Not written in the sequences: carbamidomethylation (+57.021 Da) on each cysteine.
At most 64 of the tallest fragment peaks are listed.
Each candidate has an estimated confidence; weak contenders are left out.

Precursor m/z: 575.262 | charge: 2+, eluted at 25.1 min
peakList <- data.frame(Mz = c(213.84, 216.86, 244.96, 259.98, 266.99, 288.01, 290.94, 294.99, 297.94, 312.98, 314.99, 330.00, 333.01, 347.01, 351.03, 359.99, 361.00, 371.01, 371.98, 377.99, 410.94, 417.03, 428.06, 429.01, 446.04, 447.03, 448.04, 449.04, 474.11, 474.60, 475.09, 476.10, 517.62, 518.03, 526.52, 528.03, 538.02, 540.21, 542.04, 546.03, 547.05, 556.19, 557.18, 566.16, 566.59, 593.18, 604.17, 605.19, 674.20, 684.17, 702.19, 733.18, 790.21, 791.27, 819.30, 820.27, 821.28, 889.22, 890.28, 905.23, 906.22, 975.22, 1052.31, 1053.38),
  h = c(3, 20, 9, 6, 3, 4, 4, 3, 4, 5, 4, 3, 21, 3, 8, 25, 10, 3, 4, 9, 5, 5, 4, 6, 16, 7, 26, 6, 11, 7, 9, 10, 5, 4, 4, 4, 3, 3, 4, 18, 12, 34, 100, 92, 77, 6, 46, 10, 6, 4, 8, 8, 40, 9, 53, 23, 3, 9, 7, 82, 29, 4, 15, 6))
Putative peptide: PFDGEGVSGER
Est. probability: 0.99
Intensity explained: 49%
Backbone bonds with an ion: 8 of 10
Observed mass: 1148.509 Da
Order not shown by the fragments: G6-V7, G9-E10
Fragment assignments: 216.86 a2; 244.96 b2; 359.99 b3; 361.00 y3; 417.03 b4; 448.04 y4; 449.04 y4 13C; 528.03 b5-H2O; 546.03 b5; 566.16 precursor-H2O^2; 604.17 y6; 605.19 y6 13C; 674.20 a7; 684.17 b7-H2O; 702.19 b7; 733.18 y7; 790.21 y8; 791.27 y8 13C; 905.23 y9; 906.22 y9 13C; 975.22 b10; 1052.31 y10; 1053.38 y10 13C

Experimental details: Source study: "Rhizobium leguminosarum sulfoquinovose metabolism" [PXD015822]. Sample: Rhizobium cf. leguminosarum. Recorded for this sample: material: whole cell lysate; treatment: sulfoquinovose. The digesting enzyme was trypsin. Setup: LTQ Orbitrap Elite, CID. Fragment masses are of low resolution, good to about 0.5 m/z.